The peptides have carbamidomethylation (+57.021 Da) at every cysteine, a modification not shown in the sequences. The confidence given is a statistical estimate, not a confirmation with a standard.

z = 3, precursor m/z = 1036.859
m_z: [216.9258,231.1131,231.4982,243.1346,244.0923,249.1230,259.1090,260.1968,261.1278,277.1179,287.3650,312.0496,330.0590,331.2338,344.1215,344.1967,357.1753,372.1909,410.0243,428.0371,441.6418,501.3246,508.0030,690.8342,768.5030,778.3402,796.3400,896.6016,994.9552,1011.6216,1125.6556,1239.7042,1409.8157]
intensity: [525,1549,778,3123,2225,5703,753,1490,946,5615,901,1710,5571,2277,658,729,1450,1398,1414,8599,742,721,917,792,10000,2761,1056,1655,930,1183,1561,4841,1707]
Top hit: EFLENYLM(+15.99)TDQGLEAVNNDKPLGAVALK (highly likely)
Modified residues: oxidation on M8
Share of listed intensity explained: 66%
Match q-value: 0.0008
Neutral mass: 3107.555 Da
Residues the ladder does not order: E1-F2, L3-Y6, L7-E14, A15-V16, P21-V25, L27-K28
Fragment annotation:
- y2, 260.1968
- y3, 331.2338
- y8, 768.5030
- y9, 896.6016
- y10, 1011.6216
- y11, 1125.6556
- y12, 1239.7042
- y14, 1409.8157
- b2, 277.1179
- b6, 796.3400
- b2-H2O, 259.1090
- b3-H2O, 372.1909
- b6-H2O, 778.3402
- a2, 249.1230
- internal LE, 243.1346
- internal EN, 244.0923
- internal LM(+15.99), 261.1278
- internal NND, 344.1215
- internal LEN, 357.1753

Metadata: Digestion: trypsin.